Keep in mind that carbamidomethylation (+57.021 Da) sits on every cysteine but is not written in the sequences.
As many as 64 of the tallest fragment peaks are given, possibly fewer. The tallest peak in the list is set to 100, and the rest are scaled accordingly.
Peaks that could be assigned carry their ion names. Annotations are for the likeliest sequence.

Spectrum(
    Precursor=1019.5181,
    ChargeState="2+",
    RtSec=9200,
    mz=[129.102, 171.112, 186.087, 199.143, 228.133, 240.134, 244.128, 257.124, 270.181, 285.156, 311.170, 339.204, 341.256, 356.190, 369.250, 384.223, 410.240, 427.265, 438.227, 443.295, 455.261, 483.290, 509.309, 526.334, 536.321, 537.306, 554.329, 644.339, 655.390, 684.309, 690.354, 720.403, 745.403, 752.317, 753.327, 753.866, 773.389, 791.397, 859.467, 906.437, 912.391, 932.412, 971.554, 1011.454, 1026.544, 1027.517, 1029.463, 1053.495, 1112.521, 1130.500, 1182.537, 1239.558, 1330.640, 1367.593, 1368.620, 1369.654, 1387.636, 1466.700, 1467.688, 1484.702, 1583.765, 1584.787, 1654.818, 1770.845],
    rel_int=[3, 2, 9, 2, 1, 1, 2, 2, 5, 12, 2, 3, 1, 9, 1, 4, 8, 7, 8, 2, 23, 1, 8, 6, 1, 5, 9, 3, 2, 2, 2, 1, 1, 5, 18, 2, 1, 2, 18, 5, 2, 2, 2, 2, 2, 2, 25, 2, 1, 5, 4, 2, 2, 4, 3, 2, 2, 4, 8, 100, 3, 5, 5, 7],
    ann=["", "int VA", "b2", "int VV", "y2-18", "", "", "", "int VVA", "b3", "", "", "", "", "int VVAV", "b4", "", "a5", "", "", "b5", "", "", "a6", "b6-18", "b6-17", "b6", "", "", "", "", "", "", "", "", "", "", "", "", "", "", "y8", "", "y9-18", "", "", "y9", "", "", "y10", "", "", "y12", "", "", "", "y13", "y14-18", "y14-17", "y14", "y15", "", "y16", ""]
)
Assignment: GQVVAVPGSITPHTDFEGQV
P(correct): 99%
Modified residues: none; Explained intensity: 63%; Bond coverage: 10 of 19; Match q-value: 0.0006; Species: Schaalia odontolytica; Specificity: one end was not made by the enzyme; Order taken from the database: G1-Q2, S9-I10, H13-V20

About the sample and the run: The sample was sourced from Schaalia odontolytica. Experimental condition: material: cell wall; medium: brain heart infusion (BHI) broth; time: 24 h growth; extract: mutanolysin-released cell wall proteins. Proteins were cut into peptides with trypsin. Analysis was carried out on Orbitrap Fusion.